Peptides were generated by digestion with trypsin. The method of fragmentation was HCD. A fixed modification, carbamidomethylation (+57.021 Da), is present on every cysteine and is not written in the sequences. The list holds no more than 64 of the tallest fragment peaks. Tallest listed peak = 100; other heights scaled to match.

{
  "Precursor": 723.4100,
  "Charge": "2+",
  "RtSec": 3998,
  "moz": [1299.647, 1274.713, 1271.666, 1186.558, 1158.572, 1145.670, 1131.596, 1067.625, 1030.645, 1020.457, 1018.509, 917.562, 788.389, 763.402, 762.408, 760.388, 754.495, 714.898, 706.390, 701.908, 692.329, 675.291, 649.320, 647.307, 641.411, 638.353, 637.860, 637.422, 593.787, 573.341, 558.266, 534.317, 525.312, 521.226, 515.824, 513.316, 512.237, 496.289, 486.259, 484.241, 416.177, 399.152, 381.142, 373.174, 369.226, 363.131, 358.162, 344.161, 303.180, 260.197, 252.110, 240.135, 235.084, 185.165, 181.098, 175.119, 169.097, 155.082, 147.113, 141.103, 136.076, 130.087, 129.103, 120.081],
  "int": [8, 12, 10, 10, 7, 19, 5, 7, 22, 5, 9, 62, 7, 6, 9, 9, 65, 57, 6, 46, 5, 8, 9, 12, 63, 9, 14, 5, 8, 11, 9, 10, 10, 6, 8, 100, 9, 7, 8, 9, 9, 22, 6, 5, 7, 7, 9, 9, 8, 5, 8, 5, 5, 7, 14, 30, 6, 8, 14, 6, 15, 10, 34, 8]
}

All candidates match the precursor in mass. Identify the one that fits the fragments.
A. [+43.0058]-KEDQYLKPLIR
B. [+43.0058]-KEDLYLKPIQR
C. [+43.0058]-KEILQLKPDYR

Selected: B, [+43.0058]-KEDLYLKPIQR. Number of matched b and y ions: 8 for A, 14 for B and 5 for C.

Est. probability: 0.99
Peak identities: imm Y = 136.08; y1 = 175.12; y2 = 303.18; internal EDL = 358.16; b3-NH3 = 399.15; b3 = 416.18; y4-NH3 = 496.29; b4-NH3 = 512.24; y4 = 513.32; y8^2+ = 515.82; internal EDLY = 521.23; y9^2+ = 573.34; y10^2+ = 637.86; y5 = 641.41; b5 = 692.33; parent-NH3^2+ = 714.90; y6 = 754.50; b6-NH3 = 788.39; y7 = 917.56; y8 = 1030.65; y9 = 1145.67; y10 = 1274.71